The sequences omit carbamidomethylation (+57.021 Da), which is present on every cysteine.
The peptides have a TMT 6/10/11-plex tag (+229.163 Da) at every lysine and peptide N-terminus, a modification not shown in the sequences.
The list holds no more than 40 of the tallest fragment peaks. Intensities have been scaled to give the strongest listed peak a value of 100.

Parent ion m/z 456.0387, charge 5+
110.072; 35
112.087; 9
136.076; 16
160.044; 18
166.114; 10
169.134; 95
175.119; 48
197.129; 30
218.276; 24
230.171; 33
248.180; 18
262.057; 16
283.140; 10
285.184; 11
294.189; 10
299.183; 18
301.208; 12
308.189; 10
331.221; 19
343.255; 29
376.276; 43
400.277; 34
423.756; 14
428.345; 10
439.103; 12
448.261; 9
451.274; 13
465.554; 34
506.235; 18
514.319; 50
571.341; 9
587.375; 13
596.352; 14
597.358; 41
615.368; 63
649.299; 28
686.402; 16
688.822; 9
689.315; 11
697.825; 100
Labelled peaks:
y(1)+	175.12
y(2)+	331.22
y(2)++	166.11
y(8)++	506.24
y(11)++	649.30
y(12)++	697.83
y(12)+++	465.55
b(1)+	301.21
b(2)+	400.28
b(3)+	514.32
b(4)+	615.37
b(5)+	686.40
y(12)-H2O++	688.82
y(12)-NH3++	689.32
b(4)-H2O+	597.36
a(4)+	587.38
PV-CO internal	169.13
PV internal	197.13
PGQ internal	283.14
H immonium	110.07
R-NH3 immonium	112.09
intact tag	230.17
Candidates:
1. AVNTAPVPGQTPHDESDRR [very strong]
Formula: C92[13C]4H155N30[15N]O33; Theoretical neutral mass: 2275.1508 Da; Matched intensity: 71%; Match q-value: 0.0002; Taxon: Rattus norvegicus; Order not fixed by the main ion series: P6-V7, G9-T11, P12-D17

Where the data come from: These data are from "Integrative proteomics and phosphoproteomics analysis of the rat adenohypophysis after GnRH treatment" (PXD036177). This one is from Rattus norvegicus. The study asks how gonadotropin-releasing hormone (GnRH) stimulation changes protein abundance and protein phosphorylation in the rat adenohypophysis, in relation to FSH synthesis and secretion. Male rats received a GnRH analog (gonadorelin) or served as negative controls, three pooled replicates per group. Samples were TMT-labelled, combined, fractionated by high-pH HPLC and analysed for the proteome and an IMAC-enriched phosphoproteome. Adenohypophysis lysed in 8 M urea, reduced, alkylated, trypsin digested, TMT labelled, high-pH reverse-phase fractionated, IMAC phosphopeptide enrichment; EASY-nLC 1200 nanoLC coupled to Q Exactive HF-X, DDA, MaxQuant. Proteolysis: trypsin. Ions fragmented via HCD.